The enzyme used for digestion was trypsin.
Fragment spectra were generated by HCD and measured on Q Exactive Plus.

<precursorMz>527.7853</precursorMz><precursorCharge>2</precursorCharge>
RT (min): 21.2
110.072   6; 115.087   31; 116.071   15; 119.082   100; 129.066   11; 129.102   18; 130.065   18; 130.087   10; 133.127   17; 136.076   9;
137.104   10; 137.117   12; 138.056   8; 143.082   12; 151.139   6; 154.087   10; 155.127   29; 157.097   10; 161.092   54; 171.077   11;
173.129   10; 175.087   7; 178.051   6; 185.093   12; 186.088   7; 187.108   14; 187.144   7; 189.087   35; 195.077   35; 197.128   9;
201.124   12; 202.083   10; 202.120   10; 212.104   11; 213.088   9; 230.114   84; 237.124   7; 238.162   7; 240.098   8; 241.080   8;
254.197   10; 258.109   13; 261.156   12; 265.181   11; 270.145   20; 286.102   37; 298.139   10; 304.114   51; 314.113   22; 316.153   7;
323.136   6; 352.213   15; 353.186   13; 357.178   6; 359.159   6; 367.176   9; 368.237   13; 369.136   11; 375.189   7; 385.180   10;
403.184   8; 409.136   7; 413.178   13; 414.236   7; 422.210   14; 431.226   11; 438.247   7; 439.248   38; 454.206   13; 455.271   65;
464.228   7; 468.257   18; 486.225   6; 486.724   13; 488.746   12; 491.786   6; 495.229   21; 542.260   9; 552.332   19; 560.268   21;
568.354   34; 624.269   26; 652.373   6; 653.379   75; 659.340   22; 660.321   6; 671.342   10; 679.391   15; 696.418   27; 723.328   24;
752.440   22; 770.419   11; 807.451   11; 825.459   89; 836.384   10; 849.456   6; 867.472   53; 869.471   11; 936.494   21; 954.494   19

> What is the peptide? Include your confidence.
TQEQISNVK[Label:13C(6)15N(2)], very strong, 99%

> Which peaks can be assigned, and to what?
137.117 is y1-H2O | 155.127 is y1 | 202.120 is a2 | 212.104 is b2-H2O | 213.088 is b2-NH3 | 230.114 is b2 | 254.197 is y2 | 359.159 is b3 | 368.237 is y3 | 414.236 is int(ISNV) | 438.247 is y4-NH3 | 455.271 is y4 | 468.257 is y8-H2O++ | 568.354 is y5 | 679.391 is y6-NH3 | 696.418 is y6 | 807.451 is y7-H2O | 825.459 is y7 | 936.494 is y8-NH3